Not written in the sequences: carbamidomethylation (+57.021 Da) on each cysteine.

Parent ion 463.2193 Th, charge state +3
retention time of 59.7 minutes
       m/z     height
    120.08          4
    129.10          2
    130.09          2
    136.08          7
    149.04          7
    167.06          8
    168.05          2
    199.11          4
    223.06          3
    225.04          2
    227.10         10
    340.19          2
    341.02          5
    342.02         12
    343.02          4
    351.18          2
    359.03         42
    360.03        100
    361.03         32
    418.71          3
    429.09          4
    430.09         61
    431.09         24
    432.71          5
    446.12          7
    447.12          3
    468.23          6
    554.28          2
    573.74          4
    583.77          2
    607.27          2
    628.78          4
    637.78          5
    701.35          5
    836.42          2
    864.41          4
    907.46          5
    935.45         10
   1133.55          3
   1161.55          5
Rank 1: ICCLLEPLGFK and a calcium ion in place of two protons (+37.947 Da), position not fixed by the fragments - toss-up, 40%
Measured neutral mass: 1386.636 Da
Peak assignments: 637.78 y10^2+ | 628.78 y10-18^2+ | 120.08 Imm-F | 130.09 y1-17 | 129.10 y1-18

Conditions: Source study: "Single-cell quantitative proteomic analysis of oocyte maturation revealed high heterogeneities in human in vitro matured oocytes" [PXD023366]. Species of origin: Homo sapiens. Sample details: material: oocyte (single cell); time: metaphase II; treatment: in vitro maturation. The protein sample was treated with trypsin for digestion. Setup: Q Exactive HF, HCD.